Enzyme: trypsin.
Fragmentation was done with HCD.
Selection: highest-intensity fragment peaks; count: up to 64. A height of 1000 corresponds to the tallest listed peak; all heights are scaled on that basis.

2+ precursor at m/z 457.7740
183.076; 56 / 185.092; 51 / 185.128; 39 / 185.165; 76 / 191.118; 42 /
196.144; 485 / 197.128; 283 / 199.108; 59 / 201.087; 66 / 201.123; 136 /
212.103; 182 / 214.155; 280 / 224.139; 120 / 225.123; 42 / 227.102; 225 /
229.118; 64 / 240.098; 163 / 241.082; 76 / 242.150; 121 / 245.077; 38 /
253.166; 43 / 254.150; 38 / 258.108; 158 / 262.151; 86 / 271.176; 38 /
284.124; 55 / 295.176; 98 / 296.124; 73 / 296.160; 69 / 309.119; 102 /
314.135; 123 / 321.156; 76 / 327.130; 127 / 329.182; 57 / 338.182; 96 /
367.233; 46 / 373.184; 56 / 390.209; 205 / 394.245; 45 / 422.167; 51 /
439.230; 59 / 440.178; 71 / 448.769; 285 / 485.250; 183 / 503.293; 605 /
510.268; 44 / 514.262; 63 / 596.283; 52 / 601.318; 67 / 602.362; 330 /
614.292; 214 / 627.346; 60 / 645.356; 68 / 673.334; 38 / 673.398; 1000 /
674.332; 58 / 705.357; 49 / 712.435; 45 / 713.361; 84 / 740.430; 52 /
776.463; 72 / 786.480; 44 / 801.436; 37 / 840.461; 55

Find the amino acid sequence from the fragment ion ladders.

Precursor neutral mass is 913.533 Da (m/z 457.7740, charge state 2+).

We read the y series from the C-terminus, starting from water plus a proton (19.018):
y2 262.151: +243.133 = a gap (could be D + K, or R + S, in either order)
y3 390.209: +128.058 = Q
y4 503.293: +113.084 = L/I
y5 602.362: +99.069 = V
y6 673.398: +71.036 = A
y7 786.480: +113.082 = L/I
The last y ion falls 128.06 short of MH+, which corresponds to Q

b series, read from the N-terminus, starting from a proton (1.007):
b2 242.150: +241.143 = a gap (could be L/I + Q, in either order)
b ion 740.430: +498.280 = an unassigned stretch
The last b ion falls 156.10 short of MH+ minus water, which corresponds to R

Given the precursor mass, the b ion at 740.430 and the y ion at 262.151 break bonds that are 87.03 apart: S

Peptide: QIAVLQSR | calculated mass: 913.535 Da. The masses do not tell L from I, so that choice is not read from the ladders.

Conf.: confident
Assignments: 673.40 [y6] | 503.29 [y4] | 602.36 [y5] | 448.77 [p-H2O^2] | 214.16 [a2] | 390.21 [y3] | 242.15 [b2] | 224.14 [b2-H2O] | 295.18 [b3-H2O] | 262.15 [y2] | 296.16 [b3-NH3] | 329.18 [int. LQS] | 373.18 [y3-NH3] | 740.43 [b7] | 712.44 [a7] | 394.25 [b4-H2O] | 786.48 [y7] | 225.12 [b2-NH3] | 185.13 [int. IA]